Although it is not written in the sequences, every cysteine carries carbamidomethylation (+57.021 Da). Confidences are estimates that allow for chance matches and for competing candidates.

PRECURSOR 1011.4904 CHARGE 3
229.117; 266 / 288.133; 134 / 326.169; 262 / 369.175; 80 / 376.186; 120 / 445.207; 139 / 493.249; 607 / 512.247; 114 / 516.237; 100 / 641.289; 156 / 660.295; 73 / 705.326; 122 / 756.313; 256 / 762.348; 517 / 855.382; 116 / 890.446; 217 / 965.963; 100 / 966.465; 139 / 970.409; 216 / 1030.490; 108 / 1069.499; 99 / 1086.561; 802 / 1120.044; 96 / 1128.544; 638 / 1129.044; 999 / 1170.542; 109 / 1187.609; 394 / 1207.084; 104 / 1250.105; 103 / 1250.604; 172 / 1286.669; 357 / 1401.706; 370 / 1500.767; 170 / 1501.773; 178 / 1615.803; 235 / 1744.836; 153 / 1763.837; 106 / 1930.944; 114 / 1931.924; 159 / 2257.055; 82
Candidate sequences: {"DIFSASGVPVEWEDVDVTPVKGPDGNFR": "very strong, 99%"}
Monoisotopic mass: 3031.4563 Da; Precursor error: -2.3 ppm; Protein: isocitrate dehydrogenase (NAD(+)) (MEDL_51462, A0A8S3TZL8); Protein positions: 53-80; Taxon: Mytilus edulis; Order not fixed by the main ion series: D1-I2, S4-A5, S6-V8, P9-V10, P19-V20, P23-D24, G25-R28
What each peak is:
| m/z | ion |
|---|---|
| 229.117 | b2 |
| 326.169 | int. PVE |
| 376.186 | b3 |
| 445.207 | b4-18 |
| 493.249 | y4 |
| 512.247 | int. PVEW |
| 516.237 | b5-18 |
| 641.289 | int. PVEWE |
| 660.295 | b7-18 |
| 705.326 | y6 |
| 756.313 | int. PVEWED |
| 762.348 | y7 |
| 890.446 | y8 |
| 965.963 | y17(2+) |
| 966.465 | y17(2+) M+1 |
| 1030.490 | y18(2+) |
| 1086.561 | y10 |
| 1120.044 | y20-17(2+) |
| 1128.544 | y20(2+) |
| 1129.044 | y20(2+) M+1 |
| 1187.609 | y11 |
| 1250.105 | y23(2+) |
| 1250.604 | y23(2+) M+1 |
| 1286.669 | y12 |
| 1401.706 | y13 |
| 1500.767 | y14 |
| 1501.773 | y14 M+1 |
| 1615.803 | y15 |
| 1744.836 | y16 |

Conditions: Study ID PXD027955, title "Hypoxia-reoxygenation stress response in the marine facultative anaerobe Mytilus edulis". Sample organism: Mytilus edulis. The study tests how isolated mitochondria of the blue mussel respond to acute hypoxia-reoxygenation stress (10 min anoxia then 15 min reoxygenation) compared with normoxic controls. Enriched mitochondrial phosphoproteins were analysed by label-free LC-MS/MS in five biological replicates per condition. Experimental condition: material: digestive gland mitochondria; extract: phosphoprotein enrichment; treatment: hypoxia-reoxygenation (10 min anoxia, 15 min reoxygenation). Digestion: trypsin. Spectra were acquired on Q Exactive.